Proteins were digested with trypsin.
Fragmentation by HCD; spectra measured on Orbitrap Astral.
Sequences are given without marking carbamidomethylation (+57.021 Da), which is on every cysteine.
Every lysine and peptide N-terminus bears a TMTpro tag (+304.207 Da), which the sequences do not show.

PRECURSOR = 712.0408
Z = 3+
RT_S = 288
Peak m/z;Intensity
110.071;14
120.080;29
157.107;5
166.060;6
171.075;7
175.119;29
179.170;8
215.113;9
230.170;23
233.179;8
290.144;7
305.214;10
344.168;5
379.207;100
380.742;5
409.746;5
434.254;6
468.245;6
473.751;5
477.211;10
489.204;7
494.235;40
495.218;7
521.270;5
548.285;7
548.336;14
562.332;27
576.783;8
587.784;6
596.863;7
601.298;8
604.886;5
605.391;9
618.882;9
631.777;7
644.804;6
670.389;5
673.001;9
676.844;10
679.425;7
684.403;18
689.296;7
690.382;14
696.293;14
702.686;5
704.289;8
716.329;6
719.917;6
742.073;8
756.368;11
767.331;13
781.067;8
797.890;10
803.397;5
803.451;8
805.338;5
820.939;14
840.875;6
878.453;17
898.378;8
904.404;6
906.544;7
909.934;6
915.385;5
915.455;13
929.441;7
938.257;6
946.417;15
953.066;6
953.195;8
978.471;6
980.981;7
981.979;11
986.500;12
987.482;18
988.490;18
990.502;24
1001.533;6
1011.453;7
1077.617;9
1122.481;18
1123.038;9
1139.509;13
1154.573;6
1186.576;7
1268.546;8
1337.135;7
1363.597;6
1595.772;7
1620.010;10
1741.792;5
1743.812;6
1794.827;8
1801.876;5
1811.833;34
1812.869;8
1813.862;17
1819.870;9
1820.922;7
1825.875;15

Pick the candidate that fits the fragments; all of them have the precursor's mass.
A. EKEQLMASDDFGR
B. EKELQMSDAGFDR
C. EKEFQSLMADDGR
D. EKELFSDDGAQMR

A fits best. Series b and y, matched ions: 16 for A, 11 for B, 4 for C and 4 for D.

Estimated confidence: near certain, 99%
Peak identities: 120.080 imm. F; 157.107 y1-H2O; 175.119 y1; 215.113 y2-NH3; 305.214 whole tag; 379.207 y3; 434.254 b1; 477.211 y4-NH3; 494.235 y4; 562.332 b4²⁺; 618.882 b5²⁺; 684.403 b6²⁺; 696.293 y6; 719.917 b7²⁺; 767.331 y7; 820.939 b9²⁺; 878.453 b10²⁺; 898.378 y8; 1011.453 y9; 1122.481 y10-NH3; 1139.509 y10; 1268.546 y11